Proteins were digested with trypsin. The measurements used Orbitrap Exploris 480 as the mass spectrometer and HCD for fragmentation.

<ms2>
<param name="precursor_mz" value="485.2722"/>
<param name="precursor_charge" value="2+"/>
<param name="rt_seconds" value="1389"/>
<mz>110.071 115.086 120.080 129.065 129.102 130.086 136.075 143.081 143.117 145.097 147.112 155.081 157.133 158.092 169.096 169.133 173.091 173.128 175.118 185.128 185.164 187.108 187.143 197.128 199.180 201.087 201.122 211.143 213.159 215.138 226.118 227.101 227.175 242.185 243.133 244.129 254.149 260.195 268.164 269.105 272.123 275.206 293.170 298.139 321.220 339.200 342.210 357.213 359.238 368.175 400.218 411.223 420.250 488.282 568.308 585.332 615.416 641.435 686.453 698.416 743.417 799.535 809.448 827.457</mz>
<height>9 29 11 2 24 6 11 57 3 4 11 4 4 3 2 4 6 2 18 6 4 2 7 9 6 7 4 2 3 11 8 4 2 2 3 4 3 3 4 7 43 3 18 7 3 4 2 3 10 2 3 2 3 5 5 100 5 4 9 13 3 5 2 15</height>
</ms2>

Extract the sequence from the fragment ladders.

Precursor m/z = 485.2722, charge = 2+, neutral mass = 968.530 Da.

With water plus a proton (19.018) as the starting point, the y ladder from the C-terminus reads:
y1 175.118: +156.100 = R
y3 359.238: +184.120 = a gap consistent with A + L/I
y4 488.282: +129.044 = E
y5 585.332: +97.050 = P
y6 698.416: +113.084 = L/I
y7 827.457: +129.041 = E
Subtracting the last y ion from MH+: 142.08 = a gap consistent with A + A

Here is the b series, read from the N-terminus and starting from a proton (1.007):
b2 143.081: +142.074 = a gap consistent with A + A
b3 272.123: +129.042 = E

What the steps support is {142.074}ELPE{184.120}R; they leave the rest open. L stands for leucine or isoleucine, which have the same mass.

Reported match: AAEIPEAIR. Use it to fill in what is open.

142.074 Da is AA, whose residues add up to 142.074.
184.120 Da is AI, whose residues add up to 184.121.
The peptide's calculated mass is 968.529 Da.

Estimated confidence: 0.99
Fragment assignments:
115.086 → a2
143.081 → b2
157.133 → int(AI-CO)
158.092 → y1-NH3
173.091 → int(AE-CO)
175.118 → y1
185.128 → int(AI)
201.087 → int(AE)
211.143 → int(IP)
215.138 → int(EI-CO)
227.101 → int(PE)
243.133 → int(EI)
244.129 → a3
272.123 → b3
293.170 → y5²⁺
298.139 → int(PEA)
342.210 → y3-NH3
359.238 → y3
411.223 → int(AEIP)
488.282 → y4
568.308 → y5-NH3
585.332 → y5
698.416 → y6
809.448 → y7-H2O
827.457 → y7